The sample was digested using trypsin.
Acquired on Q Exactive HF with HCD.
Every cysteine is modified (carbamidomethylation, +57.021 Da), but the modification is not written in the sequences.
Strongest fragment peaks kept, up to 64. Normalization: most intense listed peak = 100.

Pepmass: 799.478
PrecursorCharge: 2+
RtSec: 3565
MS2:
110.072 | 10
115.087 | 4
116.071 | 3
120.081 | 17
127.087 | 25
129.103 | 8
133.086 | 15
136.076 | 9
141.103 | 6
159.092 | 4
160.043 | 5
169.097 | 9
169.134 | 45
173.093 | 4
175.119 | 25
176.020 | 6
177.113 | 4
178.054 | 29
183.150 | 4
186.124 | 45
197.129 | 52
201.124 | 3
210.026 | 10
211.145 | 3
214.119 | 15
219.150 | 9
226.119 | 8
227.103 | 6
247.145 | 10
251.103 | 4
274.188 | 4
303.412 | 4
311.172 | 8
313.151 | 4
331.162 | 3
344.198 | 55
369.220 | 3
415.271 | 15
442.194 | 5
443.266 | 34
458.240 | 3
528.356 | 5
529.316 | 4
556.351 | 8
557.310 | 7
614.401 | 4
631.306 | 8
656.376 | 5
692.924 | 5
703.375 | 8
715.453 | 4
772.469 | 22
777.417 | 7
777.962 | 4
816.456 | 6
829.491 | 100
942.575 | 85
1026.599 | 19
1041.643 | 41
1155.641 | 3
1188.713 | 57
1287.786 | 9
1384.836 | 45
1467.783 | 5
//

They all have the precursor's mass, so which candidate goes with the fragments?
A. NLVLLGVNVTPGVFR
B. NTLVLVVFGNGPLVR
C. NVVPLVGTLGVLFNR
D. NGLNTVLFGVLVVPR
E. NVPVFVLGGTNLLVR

E, that is, NVPVFVLGGTNLLVR.

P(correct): 99%
Peak labels: 829.491 -> y8 | 942.575 -> y9 | 1188.713 -> y11 | 344.198 -> internal-PVF | 197.129 -> internal-VP | 1384.836 -> y13 | 186.124 -> a2 | 169.134 -> internal-VP-CO | 1041.643 -> y10 | 443.266 -> internal-VPVF | 175.119 -> y1 | 772.469 -> y7 | 120.081 -> imm F | 214.119 -> b2 | 247.145 -> internal-VF | 1287.786 -> y12 | 219.150 -> internal-VF-CO | 311.172 -> b3 | 556.351 -> internal-PVFVL | 557.310 -> b5 | 692.924 -> y13^2 | 656.376 -> b6 | 715.453 -> y6 | 614.401 -> y5 | 274.188 -> y2 | 529.316 -> a5